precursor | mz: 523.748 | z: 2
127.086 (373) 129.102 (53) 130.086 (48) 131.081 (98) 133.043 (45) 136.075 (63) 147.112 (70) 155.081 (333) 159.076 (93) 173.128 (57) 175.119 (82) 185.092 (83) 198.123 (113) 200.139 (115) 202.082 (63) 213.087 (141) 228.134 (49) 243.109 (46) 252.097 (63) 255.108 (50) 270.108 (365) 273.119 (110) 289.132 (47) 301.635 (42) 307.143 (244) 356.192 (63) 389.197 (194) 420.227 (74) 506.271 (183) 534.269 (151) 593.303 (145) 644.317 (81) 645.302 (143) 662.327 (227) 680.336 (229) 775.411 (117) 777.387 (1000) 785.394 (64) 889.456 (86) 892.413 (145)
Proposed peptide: GPDPSSPAYR (high, 99%)
Molecular formula: C45H67N13O16
Explained intensity: 63%
Cleavages seen: 6 of 9
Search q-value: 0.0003
Neutral mass: 1045.481 Da
Order taken from the database: G1-P2, P7-Y9
Annotated peaks: y7 = 777.387, a2 = 127.086, b3 = 270.108, b2 = 155.081, y6 = 680.336, y6-H2O = 662.327, y7++ = 389.197, y4 = 506.271, y8 = 892.413, y5 = 593.303, internal PD = 213.087, internal PS = 185.092, y1 = 175.119, imm(Y) = 136.075, b3-H2O = 252.097
Another precursor seems to contribute: ASNIQNIC[Carbamidomethyl]K/2 at m/z 524.27, with y1 = 147.112, b2 = 159.076, b3 = 273.119, y2 = 307.143, y3 = 420.227, y4 = 534.269, y6 = 775.411, y7 = 889.456

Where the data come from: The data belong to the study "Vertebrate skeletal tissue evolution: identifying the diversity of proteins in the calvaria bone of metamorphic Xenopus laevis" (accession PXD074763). Material from Xenopus laevis was analysed. The sample: material: calvaria bone (frontoparietal); time: stage NF60 (metamorphic tadpole). The protease here was trypsin. Instrument: Q Exactive HF-X, HCD.